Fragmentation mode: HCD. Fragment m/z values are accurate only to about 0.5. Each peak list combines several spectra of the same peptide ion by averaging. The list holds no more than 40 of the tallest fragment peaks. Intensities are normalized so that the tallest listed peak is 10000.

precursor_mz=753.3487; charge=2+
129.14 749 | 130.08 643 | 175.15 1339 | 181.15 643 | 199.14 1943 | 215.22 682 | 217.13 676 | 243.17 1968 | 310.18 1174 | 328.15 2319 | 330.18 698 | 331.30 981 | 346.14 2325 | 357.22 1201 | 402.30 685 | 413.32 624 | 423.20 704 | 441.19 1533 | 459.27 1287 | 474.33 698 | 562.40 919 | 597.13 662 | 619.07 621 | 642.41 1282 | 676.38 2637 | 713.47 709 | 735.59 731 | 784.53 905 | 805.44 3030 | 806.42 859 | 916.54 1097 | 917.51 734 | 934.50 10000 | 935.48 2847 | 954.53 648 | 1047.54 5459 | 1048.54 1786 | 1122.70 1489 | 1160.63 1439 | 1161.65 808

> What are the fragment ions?
934.50,y8
1047.54,y9
805.44,y7
935.48,y8 iso1
676.38,y6
346.14,b3
328.15,b3-H2O
199.14,b2-H2O
1048.54,y9 iso1
441.19,b4-H2O
1160.63,y10
175.15,y1
459.27,b4
916.54,y8-H2O or a8
331.30,y3
562.40,y5
806.42,y7 iso1
1161.65,y10 iso1
402.30,y4
217.13,b2

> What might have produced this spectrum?
* ESELIEENC(+57.02)AGVR	confident, 99%

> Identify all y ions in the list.
y1, y3, y4, y5, y6, y7, y8, y9 and y10.

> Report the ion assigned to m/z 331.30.
m/z 331.30 represents y3, namely the last 3 residues (GVR), charge 1+.